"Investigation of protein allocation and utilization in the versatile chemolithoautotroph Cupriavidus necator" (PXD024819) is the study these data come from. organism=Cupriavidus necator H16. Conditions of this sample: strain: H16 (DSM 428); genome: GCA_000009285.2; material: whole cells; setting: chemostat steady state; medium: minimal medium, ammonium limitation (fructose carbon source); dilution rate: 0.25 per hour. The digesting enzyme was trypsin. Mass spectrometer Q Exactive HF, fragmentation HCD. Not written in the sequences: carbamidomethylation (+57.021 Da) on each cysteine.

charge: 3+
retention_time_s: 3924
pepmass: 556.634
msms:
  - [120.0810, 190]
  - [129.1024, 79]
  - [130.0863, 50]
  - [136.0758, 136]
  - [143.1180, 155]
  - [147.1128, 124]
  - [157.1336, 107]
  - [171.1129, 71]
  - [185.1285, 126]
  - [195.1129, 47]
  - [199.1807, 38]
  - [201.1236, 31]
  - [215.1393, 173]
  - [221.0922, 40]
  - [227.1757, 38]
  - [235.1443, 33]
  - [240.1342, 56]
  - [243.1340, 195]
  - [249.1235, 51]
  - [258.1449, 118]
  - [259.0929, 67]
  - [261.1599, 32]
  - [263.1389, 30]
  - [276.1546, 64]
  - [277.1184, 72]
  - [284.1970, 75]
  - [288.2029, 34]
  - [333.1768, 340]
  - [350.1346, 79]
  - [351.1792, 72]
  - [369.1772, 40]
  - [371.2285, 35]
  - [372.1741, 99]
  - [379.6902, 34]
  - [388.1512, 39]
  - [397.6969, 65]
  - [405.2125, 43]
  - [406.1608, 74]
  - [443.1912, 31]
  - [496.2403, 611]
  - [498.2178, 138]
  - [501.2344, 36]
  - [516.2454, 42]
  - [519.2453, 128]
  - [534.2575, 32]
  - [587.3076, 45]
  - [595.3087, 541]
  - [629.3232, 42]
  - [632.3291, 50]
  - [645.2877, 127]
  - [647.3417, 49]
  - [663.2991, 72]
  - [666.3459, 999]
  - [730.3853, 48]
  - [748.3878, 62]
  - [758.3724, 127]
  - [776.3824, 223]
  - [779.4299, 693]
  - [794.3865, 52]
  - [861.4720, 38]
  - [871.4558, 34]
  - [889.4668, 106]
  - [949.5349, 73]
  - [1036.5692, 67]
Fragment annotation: 147.1128 is y1 +K; 276.1546 is y2 +E; 333.1768 is y3 +G; 496.2403 is y4 +Y; 595.3087 is y5 +V; 666.3459 is y6 +A; 779.4299 is y7 +L; 949.5349 is y9 +GI; 1036.5692 is y10 +S; 243.1340 is b2 +LE; 372.1741 is b3 +E; 519.2453 is b4 +F; 632.3291 is b5 +L; 776.3824 is b7 +SG; 889.4668 is b8 +I; 129.1024 is y1-H2O; 130.0863 is y1-NH3; 258.1449 is y2-H2O; 501.2344 is b4-H2O; 758.3724 is b7-H2O; 871.4558 is b8-H2O; 215.1393 is a2; 748.3878 is a7; 861.4720 is a8; 143.1180 is int(GI-CO); 157.1336 is int(LA-CO); 171.1129 is int(GI); 185.1285 is int(LA); 199.1807 is int(IL-CO); 201.1236 is int(LS); 221.0922 is int(YG); 227.1757 is int(IL); 235.1443 is int(VY-CO); 249.1235 is int(EF-CO); 259.0929 is int(EE); 261.1599 is int(FL); 263.1389 is int(VY); 277.1184 is int(EF); 284.1970 is int(GIL); 350.1346 is int(YGE); 371.2285 is int(LSGI); 388.1512 is int(EEF-H2O); 405.2125 is int(FLSG); 406.1608 is int(EEF); 120.0810 is imm(F); 136.0758 is imm(Y)
Plausible peptides:
1. LEEFLSGILAVYGEK 0.99
Molecular formula: C78H122N16O24 | Calculated mass: 1666.8818 Da | Bonds covered: 13 of 14 | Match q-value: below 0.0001 | Precursor neutral mass: 1666.880 Da | Order not fixed by the main ion series: L1-E2